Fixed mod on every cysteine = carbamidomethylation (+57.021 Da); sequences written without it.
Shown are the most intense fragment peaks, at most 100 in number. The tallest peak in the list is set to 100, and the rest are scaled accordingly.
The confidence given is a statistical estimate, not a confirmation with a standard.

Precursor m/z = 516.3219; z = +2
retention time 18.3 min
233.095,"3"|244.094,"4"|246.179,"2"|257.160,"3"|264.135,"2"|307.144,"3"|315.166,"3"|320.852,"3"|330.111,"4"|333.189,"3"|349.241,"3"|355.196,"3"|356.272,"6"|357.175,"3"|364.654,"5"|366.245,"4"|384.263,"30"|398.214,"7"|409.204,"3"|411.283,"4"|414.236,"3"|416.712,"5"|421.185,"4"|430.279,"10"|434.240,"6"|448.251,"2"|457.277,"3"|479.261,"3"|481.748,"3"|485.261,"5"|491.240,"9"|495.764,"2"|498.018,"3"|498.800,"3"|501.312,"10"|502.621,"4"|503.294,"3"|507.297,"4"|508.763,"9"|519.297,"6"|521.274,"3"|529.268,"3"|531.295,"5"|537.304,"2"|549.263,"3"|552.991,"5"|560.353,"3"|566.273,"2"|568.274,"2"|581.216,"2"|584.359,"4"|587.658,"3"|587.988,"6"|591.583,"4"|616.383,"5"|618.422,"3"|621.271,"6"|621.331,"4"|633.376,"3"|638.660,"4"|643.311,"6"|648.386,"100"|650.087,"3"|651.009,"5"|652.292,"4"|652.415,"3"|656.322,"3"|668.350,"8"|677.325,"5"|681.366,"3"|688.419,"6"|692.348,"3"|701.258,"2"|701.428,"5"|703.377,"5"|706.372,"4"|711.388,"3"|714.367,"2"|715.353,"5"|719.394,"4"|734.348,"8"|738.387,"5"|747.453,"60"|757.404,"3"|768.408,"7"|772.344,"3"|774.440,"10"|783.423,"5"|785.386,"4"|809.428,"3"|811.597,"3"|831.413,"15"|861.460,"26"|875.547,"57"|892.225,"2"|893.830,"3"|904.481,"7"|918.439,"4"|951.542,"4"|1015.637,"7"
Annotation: 648.386 -> y6, 747.453 -> y7, 875.547 -> y8, 384.263 -> b4, 430.279 -> y4, 501.312 -> y5, 701.428 -> b7, 584.359 -> b6-H2O, 366.245 -> b4-H2O, 257.160 -> y2-NH3
Sequences that fit:
  GVKVFAVGVR, probability 99%
Theoretical neutral mass: 1030.6287 Da
Mass error: +0.5 ppm
Explained intensity: 41%
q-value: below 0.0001
Residues the ladder does not order: G1-V2, G8-R10

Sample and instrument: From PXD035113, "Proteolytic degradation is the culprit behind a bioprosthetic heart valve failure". The sample was sourced from Homo sapiens. The proteins underwent trypsin digestion. Recorded on maXis.